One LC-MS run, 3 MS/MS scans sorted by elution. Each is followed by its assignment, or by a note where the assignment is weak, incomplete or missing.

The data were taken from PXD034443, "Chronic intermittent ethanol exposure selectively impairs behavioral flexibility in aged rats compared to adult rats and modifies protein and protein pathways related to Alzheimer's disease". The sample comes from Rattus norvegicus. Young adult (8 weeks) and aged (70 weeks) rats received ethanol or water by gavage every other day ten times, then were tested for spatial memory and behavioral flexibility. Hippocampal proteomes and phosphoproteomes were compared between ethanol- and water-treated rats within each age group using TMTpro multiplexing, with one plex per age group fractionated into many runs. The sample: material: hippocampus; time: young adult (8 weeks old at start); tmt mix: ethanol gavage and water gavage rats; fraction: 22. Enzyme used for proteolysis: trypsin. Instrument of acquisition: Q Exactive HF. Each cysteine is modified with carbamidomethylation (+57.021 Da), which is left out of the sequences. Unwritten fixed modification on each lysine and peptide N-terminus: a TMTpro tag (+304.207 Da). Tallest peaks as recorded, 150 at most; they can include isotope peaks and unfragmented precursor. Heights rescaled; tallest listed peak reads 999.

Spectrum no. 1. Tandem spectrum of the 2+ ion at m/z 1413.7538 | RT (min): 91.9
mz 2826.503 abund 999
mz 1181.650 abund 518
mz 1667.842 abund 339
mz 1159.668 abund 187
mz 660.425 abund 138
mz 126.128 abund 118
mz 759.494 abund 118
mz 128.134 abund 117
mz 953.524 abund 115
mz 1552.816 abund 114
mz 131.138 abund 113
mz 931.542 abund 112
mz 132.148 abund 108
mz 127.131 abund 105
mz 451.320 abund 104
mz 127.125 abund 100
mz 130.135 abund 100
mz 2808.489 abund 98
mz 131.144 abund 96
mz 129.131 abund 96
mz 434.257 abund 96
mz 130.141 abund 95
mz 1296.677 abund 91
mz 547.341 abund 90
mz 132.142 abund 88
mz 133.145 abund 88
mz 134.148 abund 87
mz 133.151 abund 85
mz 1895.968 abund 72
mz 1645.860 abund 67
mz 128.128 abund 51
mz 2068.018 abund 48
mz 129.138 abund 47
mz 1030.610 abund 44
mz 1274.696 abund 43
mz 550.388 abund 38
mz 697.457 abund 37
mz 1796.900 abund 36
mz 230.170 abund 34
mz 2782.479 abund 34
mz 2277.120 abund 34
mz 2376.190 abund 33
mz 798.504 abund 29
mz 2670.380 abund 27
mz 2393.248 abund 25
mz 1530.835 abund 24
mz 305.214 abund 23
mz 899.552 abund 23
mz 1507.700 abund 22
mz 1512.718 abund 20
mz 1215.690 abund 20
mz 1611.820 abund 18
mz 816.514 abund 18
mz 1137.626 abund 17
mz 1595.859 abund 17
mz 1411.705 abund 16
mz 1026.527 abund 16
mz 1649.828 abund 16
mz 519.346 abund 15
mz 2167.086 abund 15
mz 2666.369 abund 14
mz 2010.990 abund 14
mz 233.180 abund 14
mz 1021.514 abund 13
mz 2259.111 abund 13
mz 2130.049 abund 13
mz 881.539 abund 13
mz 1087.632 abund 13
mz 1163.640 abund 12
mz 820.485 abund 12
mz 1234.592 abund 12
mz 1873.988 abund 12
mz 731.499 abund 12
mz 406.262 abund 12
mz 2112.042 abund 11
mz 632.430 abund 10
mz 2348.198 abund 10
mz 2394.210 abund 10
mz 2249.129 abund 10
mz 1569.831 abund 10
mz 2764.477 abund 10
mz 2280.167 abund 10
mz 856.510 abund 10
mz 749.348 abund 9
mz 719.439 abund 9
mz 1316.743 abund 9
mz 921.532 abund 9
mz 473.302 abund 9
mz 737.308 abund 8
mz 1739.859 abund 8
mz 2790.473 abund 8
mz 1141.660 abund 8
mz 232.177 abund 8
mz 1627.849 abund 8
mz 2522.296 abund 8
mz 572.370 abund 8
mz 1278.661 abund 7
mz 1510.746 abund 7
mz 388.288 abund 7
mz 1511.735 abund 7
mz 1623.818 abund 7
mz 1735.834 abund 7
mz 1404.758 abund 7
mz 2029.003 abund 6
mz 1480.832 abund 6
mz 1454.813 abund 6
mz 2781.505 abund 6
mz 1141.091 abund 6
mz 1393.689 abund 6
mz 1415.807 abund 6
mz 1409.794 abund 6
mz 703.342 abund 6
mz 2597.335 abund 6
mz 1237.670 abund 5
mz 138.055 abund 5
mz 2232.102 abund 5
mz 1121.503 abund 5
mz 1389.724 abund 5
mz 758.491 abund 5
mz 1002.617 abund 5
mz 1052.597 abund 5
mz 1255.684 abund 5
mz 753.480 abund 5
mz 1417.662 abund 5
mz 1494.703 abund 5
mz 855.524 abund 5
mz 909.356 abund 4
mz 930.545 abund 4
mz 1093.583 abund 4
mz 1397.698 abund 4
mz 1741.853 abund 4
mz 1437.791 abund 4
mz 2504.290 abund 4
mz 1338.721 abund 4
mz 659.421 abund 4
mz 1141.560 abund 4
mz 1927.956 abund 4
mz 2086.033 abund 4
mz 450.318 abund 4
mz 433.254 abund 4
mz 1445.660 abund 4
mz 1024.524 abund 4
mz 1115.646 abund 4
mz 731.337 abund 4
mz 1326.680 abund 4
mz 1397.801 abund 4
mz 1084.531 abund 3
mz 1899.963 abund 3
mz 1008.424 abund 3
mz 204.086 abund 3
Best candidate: EILVGDVGQTVDDPYTTFVK, carrying a sodium ion in place of a proton (+21.982 Da) at an undetermined site [high]
Measured neutral mass: 2825.493 Da
Assignments: {"126.128": "tag reporter", "127.125": "tag reporter", "127.131": "tag reporter", "128.128": "tag reporter", "128.134": "tag reporter", "129.131": "tag reporter", "129.138": "tag reporter", "130.135": "tag reporter", "130.141": "tag reporter", "131.138": "tag reporter", "131.144": "tag reporter", "132.142": "tag reporter", "132.148": "tag reporter", "133.145": "tag reporter", "133.151": "tag reporter", "134.148": "tag reporter", "305.214": "whole tag", "406.262": "a_1", "434.257": "b_1", "451.320": "y_1", "519.346": "a_2", "547.341": "b_2", "550.388": "y_2", "632.430": "a_3", "660.425": "b_3", "697.457": "y_3", "731.499": "a_4", "759.494": "b_4", "798.504": "y_4", "816.514": "b_5", "881.539": "y_5-H2O", "899.552": "y_5", "931.542": "b_6", "1002.617": "a_7", "1030.610": "b_7", "1087.632": "b_8", "1141.660": "y_7-H2O", "1159.668": "y_7", "1215.690": "b_9", "1274.696": "y_8", "1316.743": "b_10", "1393.689": "y_9-H2O", "1397.801": "b_11-H2O", "1404.758": "precursor-H2O 2+", "1411.705": "y_9", "1415.807": "b_11", "1552.816": "b_12", "1611.820": "y_11", "1649.828": "b_13-H2O", "1667.842": "b_13", "1796.900": "y_13", "1895.968": "y_14", "1899.963": "a_15", "1927.956": "b_15", "2010.990": "y_15", "2029.003": "b_16", "2068.018": "y_16", "2112.042": "b_17-H2O", "2130.049": "b_17", "2167.086": "y_17", "2249.129": "a_18", "2259.111": "b_18-H2O", "2277.120": "b_18", "2280.167": "y_18", "2348.198": "a_19", "2376.190": "b_19", "2393.248": "y_19", "2826.503": "precursor"}

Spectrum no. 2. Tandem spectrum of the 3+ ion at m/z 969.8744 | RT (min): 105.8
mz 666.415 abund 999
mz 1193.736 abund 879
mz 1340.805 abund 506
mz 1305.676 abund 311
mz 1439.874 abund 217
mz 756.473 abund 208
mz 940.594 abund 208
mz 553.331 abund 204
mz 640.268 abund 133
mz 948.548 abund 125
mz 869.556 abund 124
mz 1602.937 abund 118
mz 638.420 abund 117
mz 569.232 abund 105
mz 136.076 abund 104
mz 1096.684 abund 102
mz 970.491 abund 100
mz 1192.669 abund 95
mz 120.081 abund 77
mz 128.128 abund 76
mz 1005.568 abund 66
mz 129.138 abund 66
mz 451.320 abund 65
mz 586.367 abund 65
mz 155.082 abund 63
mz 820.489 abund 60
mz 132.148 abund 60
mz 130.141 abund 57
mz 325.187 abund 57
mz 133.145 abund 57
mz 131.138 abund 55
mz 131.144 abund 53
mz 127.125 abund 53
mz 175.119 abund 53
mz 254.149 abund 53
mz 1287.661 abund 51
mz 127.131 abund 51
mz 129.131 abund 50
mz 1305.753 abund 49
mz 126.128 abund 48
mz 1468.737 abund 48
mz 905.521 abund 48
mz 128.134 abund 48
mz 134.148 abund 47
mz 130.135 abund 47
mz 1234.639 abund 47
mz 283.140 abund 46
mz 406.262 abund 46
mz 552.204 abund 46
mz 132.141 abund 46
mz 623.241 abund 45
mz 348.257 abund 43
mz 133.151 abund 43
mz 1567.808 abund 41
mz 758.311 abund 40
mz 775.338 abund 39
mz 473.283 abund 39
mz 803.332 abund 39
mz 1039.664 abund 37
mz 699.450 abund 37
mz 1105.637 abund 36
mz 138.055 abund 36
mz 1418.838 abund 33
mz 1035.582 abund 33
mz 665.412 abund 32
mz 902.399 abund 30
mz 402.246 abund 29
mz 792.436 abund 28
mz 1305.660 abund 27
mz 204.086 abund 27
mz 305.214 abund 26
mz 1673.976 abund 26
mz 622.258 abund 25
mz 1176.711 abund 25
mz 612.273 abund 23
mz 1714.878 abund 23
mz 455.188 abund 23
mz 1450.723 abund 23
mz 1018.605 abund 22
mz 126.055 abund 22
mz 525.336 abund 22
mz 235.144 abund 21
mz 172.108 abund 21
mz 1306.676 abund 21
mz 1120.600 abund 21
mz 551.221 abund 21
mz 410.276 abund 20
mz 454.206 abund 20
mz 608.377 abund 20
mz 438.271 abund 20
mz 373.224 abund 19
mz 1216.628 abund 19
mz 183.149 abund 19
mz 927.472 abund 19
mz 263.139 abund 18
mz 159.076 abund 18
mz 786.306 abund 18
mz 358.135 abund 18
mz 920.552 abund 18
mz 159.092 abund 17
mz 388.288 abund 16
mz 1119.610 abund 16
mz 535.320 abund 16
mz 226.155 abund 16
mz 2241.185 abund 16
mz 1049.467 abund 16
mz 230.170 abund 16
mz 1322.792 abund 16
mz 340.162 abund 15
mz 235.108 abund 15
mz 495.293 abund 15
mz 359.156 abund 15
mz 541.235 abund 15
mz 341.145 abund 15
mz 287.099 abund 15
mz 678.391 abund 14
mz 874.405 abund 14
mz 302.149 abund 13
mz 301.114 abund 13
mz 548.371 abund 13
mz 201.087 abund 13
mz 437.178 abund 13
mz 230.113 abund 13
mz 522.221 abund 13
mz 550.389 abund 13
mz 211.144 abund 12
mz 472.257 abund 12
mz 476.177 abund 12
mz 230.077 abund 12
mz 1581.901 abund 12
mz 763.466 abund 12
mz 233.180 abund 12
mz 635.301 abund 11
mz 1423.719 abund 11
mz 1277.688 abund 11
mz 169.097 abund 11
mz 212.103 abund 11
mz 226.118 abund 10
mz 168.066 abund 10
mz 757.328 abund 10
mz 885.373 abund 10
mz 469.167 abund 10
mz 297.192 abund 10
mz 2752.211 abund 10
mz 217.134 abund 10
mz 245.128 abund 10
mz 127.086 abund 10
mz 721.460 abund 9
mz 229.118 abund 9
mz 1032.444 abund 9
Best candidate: TFIPGQGNN(deam)AYVFPGVALGIIAGGIR [moderate]; alternatively TFIPGQGN(deam)NAYVFPGVALGIIAGGIR [very low]
Measured neutral mass: 2906.601 Da
Assignments (best match): {"120.081": "immonium F", "126.128": "tag reporter", "127.086": "internal PG-CO", "127.125": "tag reporter", "127.131": "tag reporter", "128.128": "tag reporter", "128.134": "tag reporter", "129.131": "tag reporter", "129.138": "tag reporter", "130.135": "tag reporter", "130.141": "tag reporter", "131.138": "tag reporter", "131.144": "tag reporter", "132.141": "tag reporter", "132.148": "tag reporter", "133.145": "tag reporter", "133.151": "tag reporter", "134.148": "tag reporter", "136.076": "immonium Y", "155.082": "internal PG", "175.119": "y_1", "183.149": "internal IP-CO", "211.144": "internal IP", "217.134": "internal FP-CO", "230.077": "internal NN(deam)", "235.108": "internal AY", "235.144": "internal YV-CO", "245.128": "internal FP", "254.149": "internal PGV", "263.139": "internal YV", "283.140": "internal PGQ", "287.099": "internal GNN(deam)", "301.114": "internal NN(deam)A", "302.149": "internal FPG", "305.214": "whole tag", "325.187": "internal PGVA", "340.162": "internal PGQG", "358.135": "internal GNN(deam)A", "402.246": "y_4", "406.262": "b_1", "438.271": "internal PGVAL", "454.206": "internal PGQGN", "473.283": "y_5", "495.293": "internal PGVALG", "525.336": "a_2", "535.320": "b_2-H2O", "553.331": "b_2", "569.232": "internal PGQGNN(deam)", "586.367": "y_6", "638.420": "a_3", "666.415": "b_3", "699.450": "y_7", "756.473": "y_8", "763.466": "b_4", "820.489": "b_5", "869.556": "y_9", "920.552": "a_6", "940.594": "y_10", "948.548": "b_6", "1005.568": "b_7", "1039.664": "y_11", "1096.684": "y_12", "1119.610": "b_8", "1176.711": "y_13-NH3", "1193.736": "y_13", "1216.628": "b_9-H2O", "1234.639": "b_9", "1277.688": "a_10", "1287.661": "b_10-H2O", "1305.676": "b_10", "1306.676": "b_10 M+1", "1340.805": "y_14", "1439.874": "y_15", "1450.723": "b_11-H2O", "1468.737": "b_11", "1567.808": "b_12", "1602.937": "y_16", "1673.976": "y_17", "1714.878": "b_13"}

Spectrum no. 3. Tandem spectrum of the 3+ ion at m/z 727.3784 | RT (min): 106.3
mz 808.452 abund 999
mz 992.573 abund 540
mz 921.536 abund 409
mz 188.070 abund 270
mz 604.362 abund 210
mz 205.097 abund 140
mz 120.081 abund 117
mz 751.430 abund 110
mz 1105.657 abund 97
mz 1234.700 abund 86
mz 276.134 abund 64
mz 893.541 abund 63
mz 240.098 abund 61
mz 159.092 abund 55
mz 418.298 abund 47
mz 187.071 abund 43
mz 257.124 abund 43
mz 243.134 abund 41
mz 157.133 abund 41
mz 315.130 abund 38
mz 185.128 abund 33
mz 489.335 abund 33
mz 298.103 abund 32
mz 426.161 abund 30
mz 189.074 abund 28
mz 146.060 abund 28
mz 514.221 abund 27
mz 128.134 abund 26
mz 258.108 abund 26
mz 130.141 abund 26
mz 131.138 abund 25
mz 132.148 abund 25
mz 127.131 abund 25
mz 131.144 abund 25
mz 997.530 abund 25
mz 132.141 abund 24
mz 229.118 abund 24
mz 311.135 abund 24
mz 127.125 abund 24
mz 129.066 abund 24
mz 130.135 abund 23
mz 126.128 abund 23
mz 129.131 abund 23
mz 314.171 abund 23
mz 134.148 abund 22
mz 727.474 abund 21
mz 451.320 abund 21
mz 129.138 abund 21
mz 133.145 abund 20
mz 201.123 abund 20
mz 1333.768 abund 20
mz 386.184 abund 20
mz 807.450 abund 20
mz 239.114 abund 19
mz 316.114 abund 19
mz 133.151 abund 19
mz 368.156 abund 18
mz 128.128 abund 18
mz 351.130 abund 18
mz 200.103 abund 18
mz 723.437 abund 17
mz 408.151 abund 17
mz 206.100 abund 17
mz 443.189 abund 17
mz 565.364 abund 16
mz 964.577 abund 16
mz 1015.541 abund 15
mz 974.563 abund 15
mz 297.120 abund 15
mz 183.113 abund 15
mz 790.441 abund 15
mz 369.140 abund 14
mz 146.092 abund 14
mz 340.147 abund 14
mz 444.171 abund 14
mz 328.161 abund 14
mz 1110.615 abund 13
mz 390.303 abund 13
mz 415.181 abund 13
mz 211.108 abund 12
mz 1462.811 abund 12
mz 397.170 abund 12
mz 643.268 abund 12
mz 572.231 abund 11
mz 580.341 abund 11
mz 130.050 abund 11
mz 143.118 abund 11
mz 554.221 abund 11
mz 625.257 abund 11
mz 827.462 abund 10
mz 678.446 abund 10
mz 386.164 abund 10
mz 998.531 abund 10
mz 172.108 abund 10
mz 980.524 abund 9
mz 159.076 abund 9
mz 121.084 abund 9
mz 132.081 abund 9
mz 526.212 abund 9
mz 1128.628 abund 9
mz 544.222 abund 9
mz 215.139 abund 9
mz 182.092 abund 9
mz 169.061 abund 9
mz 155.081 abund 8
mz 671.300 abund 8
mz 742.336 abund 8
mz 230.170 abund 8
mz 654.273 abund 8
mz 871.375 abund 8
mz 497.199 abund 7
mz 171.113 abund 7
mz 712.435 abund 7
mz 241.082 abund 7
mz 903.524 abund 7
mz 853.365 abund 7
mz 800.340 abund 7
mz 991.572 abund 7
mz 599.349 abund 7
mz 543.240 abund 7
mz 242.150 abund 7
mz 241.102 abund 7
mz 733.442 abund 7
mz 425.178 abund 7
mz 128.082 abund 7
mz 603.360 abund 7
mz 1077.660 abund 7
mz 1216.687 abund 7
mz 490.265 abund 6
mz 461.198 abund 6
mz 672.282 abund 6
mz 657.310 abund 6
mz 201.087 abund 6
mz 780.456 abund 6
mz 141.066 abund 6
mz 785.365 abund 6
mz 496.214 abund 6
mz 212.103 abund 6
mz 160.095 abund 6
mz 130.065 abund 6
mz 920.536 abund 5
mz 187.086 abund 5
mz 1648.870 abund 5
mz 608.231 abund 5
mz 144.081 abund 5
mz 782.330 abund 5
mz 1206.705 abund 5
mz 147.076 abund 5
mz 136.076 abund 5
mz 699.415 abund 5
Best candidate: LADFGLAIEVEGEQQAW [very high]
Formula: C93[13C]7H151N21[15N]2O31 | Explained intensity: 80% | Bonds covered: 14 of 16 | Measured neutral mass: 2179.113 Da | Termini: one end was not made by the enzyme
Assignments: {"120.081": "immonium F", "121.084": "immonium F M+1", "126.128": "tag reporter", "127.125": "tag reporter", "127.131": "tag reporter", "128.128": "tag reporter", "128.134": "tag reporter", "129.131": "tag reporter", "129.138": "tag reporter", "130.135": "tag reporter", "130.141": "tag reporter", "131.138": "tag reporter", "131.144": "tag reporter", "132.141": "tag reporter", "132.148": "tag reporter", "133.145": "tag reporter", "133.151": "tag reporter", "134.148": "tag reporter", "143.118": "internal GL-CO", "157.133": "internal LA-CO", "159.076": "internal AD-CO", "159.092": "immonium W", "160.095": "immonium W M+1", "171.113": "internal GL", "172.108": "internal QA-CO", "185.128": "internal LA", "187.071": "internal AD", "187.086": "y_1-H2O", "200.103": "internal QA", "201.123": "internal EV-CO", "205.097": "y_1", "206.100": "y_1 M+1", "211.108": "internal EV-H2O", "215.139": "internal IE-CO", "229.118": "internal EV", "240.098": "internal EQ-H2O", "241.102": "internal EQ-H2O M+1", "242.150": "internal GLA", "243.134": "internal IE", "257.124": "internal QQ", "258.108": "internal EQ", "276.134": "y_2", "297.120": "internal GEQ-H2O", "298.103": "internal EGE-H2O", "314.171": "internal AIE", "315.130": "internal GEQ", "316.114": "internal EGE", "328.161": "internal QQA", "368.156": "internal EQQ-H2O", "386.164": "internal EQQ", "386.184": "y_3-H2O", "390.303": "a_1", "415.181": "internal EVEG", "418.298": "b_1", "443.189": "internal GEQQ", "444.171": "internal EGEQ", "489.335": "b_2", "604.362": "b_3", "723.437": "a_4", "751.430": "b_4", "780.456": "a_5", "790.441": "b_5-H2O", "808.452": "b_5", "893.541": "a_6", "903.524": "b_6-H2O", "921.536": "b_6", "964.577": "a_7", "974.563": "b_7-H2O", "992.573": "b_7", "1077.660": "a_8", "1105.657": "b_8", "1206.705": "a_9", "1216.687": "b_9-H2O", "1234.700": "b_9", "1333.768": "b_10", "1462.811": "b_11", "1648.870": "b_13"}